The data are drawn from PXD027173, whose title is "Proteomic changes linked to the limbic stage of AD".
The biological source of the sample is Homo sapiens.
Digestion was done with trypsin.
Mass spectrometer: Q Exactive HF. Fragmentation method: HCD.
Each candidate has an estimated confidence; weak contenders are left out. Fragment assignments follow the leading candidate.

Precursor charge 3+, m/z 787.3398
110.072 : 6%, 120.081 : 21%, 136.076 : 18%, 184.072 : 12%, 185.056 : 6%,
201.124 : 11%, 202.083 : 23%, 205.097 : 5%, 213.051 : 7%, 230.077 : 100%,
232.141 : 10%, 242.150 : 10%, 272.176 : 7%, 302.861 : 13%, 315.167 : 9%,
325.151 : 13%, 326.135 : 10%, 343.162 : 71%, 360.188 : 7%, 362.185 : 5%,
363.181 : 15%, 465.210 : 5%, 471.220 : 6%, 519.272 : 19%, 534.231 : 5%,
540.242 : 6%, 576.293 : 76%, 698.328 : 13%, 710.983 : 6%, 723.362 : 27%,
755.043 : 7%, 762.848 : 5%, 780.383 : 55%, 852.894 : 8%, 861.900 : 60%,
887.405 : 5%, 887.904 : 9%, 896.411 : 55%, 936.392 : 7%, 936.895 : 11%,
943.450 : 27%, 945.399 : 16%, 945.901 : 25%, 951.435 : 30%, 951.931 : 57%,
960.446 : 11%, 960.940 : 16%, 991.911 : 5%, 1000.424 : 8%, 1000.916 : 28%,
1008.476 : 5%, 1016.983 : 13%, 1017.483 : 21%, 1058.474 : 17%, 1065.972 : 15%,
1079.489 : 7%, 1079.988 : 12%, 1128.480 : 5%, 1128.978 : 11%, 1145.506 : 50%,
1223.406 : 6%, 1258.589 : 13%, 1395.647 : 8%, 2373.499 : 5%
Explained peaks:
b2 230.077
y6 576.293
b3 343.162
y16++ 861.900
y8 780.383
y17-H3PO4++ 896.411
y11 1145.506
y18-NH3++ 1000.916
y7 723.362
y9 943.450
y17++ 13C 945.901
a2 202.083
immonium F 120.081
y19-H3PO4++ 13C 1017.483
y5 519.272
immonium Y 136.076
y10 1058.474
y18-H3PO4++ 13C 960.940
y17++ 945.399
y3 363.181
y19++ 1065.972
y19-H3PO4++ 1016.983
y12 1258.589
y13++ 698.328
b3-H2O 325.151
int(IS) 201.124
y17-H2O++ 13C 936.895
y18-H3PO4++ 960.446
y2 232.141
b3-NH3 326.135
int(LQ) 242.150
a3 315.167
y13 1395.647
y18-H2O++ 1000.424
y16-H2O++ 852.894
b2-NH3 213.051
y17-H2O++ 936.392
immonium H 110.072
y19+++ 710.983
b5-H3PO4 540.242
b4 471.220
int(PTEH) 465.210
y14++ 762.848
y11-NH3 1128.480
int(GF) 205.097
y7++ 362.185
ID: NDLQS[Phospho]PTEHISDYGFGGVMGR (confidence 0.98)
Modifications: phosphorylation on S5 | Chemical formula: C97H147N28O37PS | Order not shown by the fragments: N1-D2, P6-T7, G17-V18, G20-R21